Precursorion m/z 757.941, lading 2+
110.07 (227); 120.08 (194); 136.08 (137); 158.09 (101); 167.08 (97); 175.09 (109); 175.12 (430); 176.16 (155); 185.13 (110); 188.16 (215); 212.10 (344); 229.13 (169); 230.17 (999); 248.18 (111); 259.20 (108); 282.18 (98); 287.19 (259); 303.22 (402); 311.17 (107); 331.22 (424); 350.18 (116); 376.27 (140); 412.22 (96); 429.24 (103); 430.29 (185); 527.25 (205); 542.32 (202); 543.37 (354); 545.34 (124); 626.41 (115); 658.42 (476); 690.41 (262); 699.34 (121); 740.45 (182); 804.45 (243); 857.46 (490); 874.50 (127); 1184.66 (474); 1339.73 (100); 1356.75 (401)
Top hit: [TMT6plex]-TPNVTDIVSIAR (99%)
Modifications: a TMT 6/10/11-plex tag on the N-terminus
Molecular formula: C63[13C]4H116N17[15N]O21
Monoisotopic mass: 1513.8667 Da
Matched intensity: 51%
Protein match: Dihydropyrimidine dehydrogenase [NADP(+)] (Dpyd, Q8CHR6)
Location: 711-722
Protein's organism: Mus musculus
Stretches of unproven order: P2-V4, T5-D6, V8-A11
Peaks accounted for: 230.17 -> tag ion; 857.46 -> b6; 658.42 -> y6; 1184.66 -> y11; 175.12 -> y1; 331.22 -> b1; 303.22 -> a1; 527.25 -> internal-PNVTD; 229.13 -> y2-NH3; 874.50 -> y8; 545.34 -> y5; 311.17 -> internal-PNV; 429.24 -> y8-NH3 2+; 158.09 -> y1-NH3; 412.22 -> internal-PNVT

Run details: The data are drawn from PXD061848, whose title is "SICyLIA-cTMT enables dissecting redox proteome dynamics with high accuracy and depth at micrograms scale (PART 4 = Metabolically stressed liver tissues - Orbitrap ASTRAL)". Organism: Mus musculus. The sample: material: liver; mixed tmt channels: wild type and ob/ob liver. The digest was prepared with trypsin. The instrument in this experiment was Orbitrap Astral. The peak lists were processed by MaxQuant, which moves fragments of known charge to their 1+ m/z.